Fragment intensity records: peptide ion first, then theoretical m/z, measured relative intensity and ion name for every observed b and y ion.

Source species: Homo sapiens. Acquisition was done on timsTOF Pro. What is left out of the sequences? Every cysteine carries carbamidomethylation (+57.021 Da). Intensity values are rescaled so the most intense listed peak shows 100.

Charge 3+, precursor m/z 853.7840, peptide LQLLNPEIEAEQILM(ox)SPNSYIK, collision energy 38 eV
242.15 64 <b2+>
355.23 67 <b3+>
423.26 59 <y3+>
468.32 80 <b4+>
478.23 30 <y8++>
510.29 31 <y4+>
534.77 53 <y9++>
582.36 61 <b5+>
591.32 42 <y10++>
624.34 27 <y5+>
655.34 46 <y11++>
679.41 37 <b6+>
719.87 61 <y12++>
721.39 100 <y6+>
755.38 34 <y13++>
808.42 60 <y7+>
808.46 28 <b7+>
921.54 23 <b8+>
955.46 55 <y8+>
989.50 80 <y17++>
1046.52 7 <y18++>
1050.58 53 <b9+>
1068.54 64 <y9+>
1121.62 40 <b10+>
1181.62 37 <y10+>
1223.63 30 <y21++>
1250.66 42 <b11+>
1309.68 18 <y11+>
1378.72 15 <b12+>
1438.72 35 <y12+>

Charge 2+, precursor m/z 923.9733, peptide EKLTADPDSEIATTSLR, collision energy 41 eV
258.14 82 <b2+>
371.23 37 <b3+>
375.24 40 <y3+>
472.28 35 <b4+>
543.31 60 <b5+>
658.34 100 <b6+>
761.45 46 <y7+>
870.42 21 <b8+>
977.53 39 <y9+>
1189.61 47 <y11+>
1304.63 44 <y12+>
1472.71 19 <b14+>

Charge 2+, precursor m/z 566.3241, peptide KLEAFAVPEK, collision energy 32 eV
276.16 47 <y2+>
371.23 35 <b3+>
373.21 100 <y3+>
472.28 37 <y4+>
543.31 17 <y5+>
589.33 35 <b5+>
660.37 21 <b6+>
690.38 37 <y6+>
759.44 61 <b7+>
761.42 48 <y7+>
856.49 22 <b8+>
890.46 44 <y8+>
1003.55 11 <y9+>

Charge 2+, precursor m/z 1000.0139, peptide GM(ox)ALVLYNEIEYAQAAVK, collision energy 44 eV
276.10 100 <b3+>
317.22 53 <y3+>
388.26 13 <y4+>
389.19 91 <b4+>
488.25 89 <b5+>
516.31 22 <y5+>
587.35 47 <y6+>
601.34 22 <b6+>
750.41 11 <y7+>
764.40 75 <b7+>
878.44 49 <b8+>
879.46 38 <y8+>
992.54 20 <y9+>
1007.49 31 <b9+>
1120.57 26 <b10+>
1121.58 20 <y10+>
1235.63 39 <y11+>
1249.61 48 <b11+>
1398.69 8 <y12+>
1511.77 23 <y13+>

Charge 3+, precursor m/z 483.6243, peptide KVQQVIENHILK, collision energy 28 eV
260.20 35 <y2+>
356.23 41 <b3+>
484.29 43 <b4+>
510.34 86 <y4+>
538.80 34 <b9++>
547.32 29 <y9++>
583.36 76 <b5+>
611.35 7 <y10++>
624.38 100 <y5+>
660.89 54 <y11++>
696.44 29 <b6+>
753.43 45 <y6+>
866.51 26 <y7+>
939.53 15 <b8+>
965.58 6 <y8+>
1076.58 15 <b9+>

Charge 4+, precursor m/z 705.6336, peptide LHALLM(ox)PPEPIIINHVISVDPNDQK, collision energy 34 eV
251.15 33 <b2+>
274.68 27 <b5++>
275.17 31 <y2+>
322.19 23 <b3+>
348.20 42 <b6++>
390.20 24 <y3+>
396.73 26 <b7++>
435.27 34 <b4+>
445.25 24 <b8++>
504.24 9 <y4+>
548.36 85 <b5+>
557.79 19 <y10++>
558.30 21 <b10++>
601.29 74 <y5+>
626.32 29 <y11++>
671.38 27 <b12++>
695.39 100 <b6+>
716.32 23 <y6+>
739.88 41 <y13++>
792.44 19 <b7+>
796.43 33 <y14++>
815.39 21 <y7+>
852.97 22 <y15++>
853.48 20 <b15++>
901.49 89 <y16++>
902.42 18 <y8+>
903.01 21 <b16++>
959.55 23 <b17++>
966.02 14 <y17++>
1014.54 19 <y18++>
1015.51 23 <y9+>
1018.54 9 <b9+>
1063.07 30 <y19++>
1114.57 11 <y10+>
1115.59 8 <b10+>
1251.63 4 <y11+>
1365.68 16 <y12+>
1591.84 4 <y14+>

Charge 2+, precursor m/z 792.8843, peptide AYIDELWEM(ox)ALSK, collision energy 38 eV
234.14 46 <y2+>
235.11 38 <b2+>
347.23 33 <y3+>
348.19 39 <b3+>
418.27 30 <y4+>
463.22 37 <b4+>
565.30 48 <y5+>
592.26 93 <b5+>
694.34 100 <y6+>
705.35 39 <b6+>
880.42 91 <y7+>
993.51 26 <y8+>
1020.47 12 <b8+>
1122.55 11 <y9+>
1237.58 33 <y10+>
1350.66 31 <y11+>
1351.62 34 <b11+>

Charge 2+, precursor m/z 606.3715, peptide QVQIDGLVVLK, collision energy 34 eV
228.13 14 <b2+>
260.20 24 <y2+>
356.19 26 <b3+>
359.27 33 <y3+>
458.33 25 <y4+>
469.28 15 <b4+>
571.42 16 <y5+>
628.44 53 <y6+>
641.33 12 <b6+>
743.47 100 <y7+>
754.41 7 <b7+>
856.55 48 <y8+>
952.55 12 <b9+>
984.61 25 <y9+>
1083.68 9 <y10+>

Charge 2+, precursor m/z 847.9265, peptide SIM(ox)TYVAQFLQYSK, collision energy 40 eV
201.12 18 <b2+>
234.14 29 <y2+>
348.16 46 <b3+>
397.21 75 <y3+>
449.21 41 <b4+>
525.27 43 <y4+>
612.27 63 <b5+>
638.35 60 <y5+>
711.34 53 <b6+>
782.38 44 <b7+>
785.42 22 <y6+>
910.43 33 <b8+>
913.48 39 <y7+>
984.51 100 <y8+>
1083.58 61 <y9+>
1246.65 22 <y10+>
1347.69 8 <y11+>
1494.73 16 <y12+>